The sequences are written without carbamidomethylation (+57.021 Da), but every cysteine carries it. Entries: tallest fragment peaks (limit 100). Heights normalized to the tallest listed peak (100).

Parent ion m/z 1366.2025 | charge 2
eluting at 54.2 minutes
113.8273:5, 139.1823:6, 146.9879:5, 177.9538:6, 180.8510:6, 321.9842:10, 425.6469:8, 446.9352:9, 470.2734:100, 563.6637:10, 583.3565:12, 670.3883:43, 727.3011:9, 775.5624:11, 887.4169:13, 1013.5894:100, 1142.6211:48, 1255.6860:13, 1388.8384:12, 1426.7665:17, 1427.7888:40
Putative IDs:
1. GSNVSLTLDMSSLGNIEPFVSIPTPR	90%
Chemical formula: C119H195N31O40S
Error: +0.2 ppm
Backbone bonds with an ion: 6 of 25
Measured neutral mass: 2730.390 Da
Order not shown by the fragments: G1-L13, G14-I16, P18-V20, P23-R26
Labelled peaks: {"1013.5894": "y9", "470.2734": "y4", "1142.6211": "y10", "670.3883": "y6", "1426.7665": "y13", "583.3565": "y5"}

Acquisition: In terms of species, the sample is from Homo sapiens. The digestion used trypsin. Ions fragmented via HCD.